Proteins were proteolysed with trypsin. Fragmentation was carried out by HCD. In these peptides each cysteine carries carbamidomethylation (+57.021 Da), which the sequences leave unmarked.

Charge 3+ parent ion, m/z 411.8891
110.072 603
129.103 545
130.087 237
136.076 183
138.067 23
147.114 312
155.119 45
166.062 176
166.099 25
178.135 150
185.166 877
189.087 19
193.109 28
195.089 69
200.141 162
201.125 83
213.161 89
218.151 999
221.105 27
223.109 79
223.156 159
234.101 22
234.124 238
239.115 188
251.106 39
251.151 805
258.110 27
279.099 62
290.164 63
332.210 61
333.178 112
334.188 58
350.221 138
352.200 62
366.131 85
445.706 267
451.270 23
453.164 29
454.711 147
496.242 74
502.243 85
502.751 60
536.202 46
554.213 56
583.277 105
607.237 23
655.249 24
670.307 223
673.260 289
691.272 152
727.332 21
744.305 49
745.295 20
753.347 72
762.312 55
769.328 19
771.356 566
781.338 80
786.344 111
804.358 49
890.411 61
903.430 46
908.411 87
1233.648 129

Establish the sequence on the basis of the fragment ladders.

The precursor at m/z 411.8891 with charge 3+ has a neutral mass of 1232.645 Da.

From the C-terminus, the y series, with water plus one proton (19.018) as its origin:
y1 147.114: +128.096 = K
y2 218.151: +71.037 = A
y3 333.178: +115.027 = D
y4 496.242: +163.064 = Y
y5 583.277: +87.035 = S
y6 670.307: +87.030 = S
y7 771.356: +101.049 = T
y8 908.411: +137.055 = H
Final y -> MH+: 325.24 = a stretch of undetermined residues

Partial sequence: {325.24}HTSSYDAK.

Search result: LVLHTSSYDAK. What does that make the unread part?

LVL accounts for the 325.24 gap (calc. 325.237).
Calculated mass 1232.640 Da; observed 1232.645 Da.

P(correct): 0.99
Fragment assignments:
110.072  immonium H
129.103  y(1)-H2O
130.087  y(1)-NH3
136.076  immonium Y
147.114  y(1)
185.166  a(2)
189.087  int TS
200.141  y(2)-H2O
201.125  y(2)-NH3
213.161  b(2)
218.151  y(2)
221.105  int HT-H2O
223.109  int SY-CO
223.156  int LH-CO
239.115  int HT
251.106  int SY
251.151  int LH
279.099  int YD
333.178  y(3)
334.188  int LHT-H2O
350.221  int VLH
352.200  int LHT
366.131  int SYD
445.706  y(8)-H2O 2+
451.270  int VLHT
453.164  int SSYD
454.711  y(8) 2+
496.242  y(4)
502.243  y(9)-H2O 2+
583.277  y(5)
670.307  y(6)
753.347  y(7)-H2O
771.356  y(7)
890.411  y(8)-H2O
908.411  y(8)
1233.648  precursor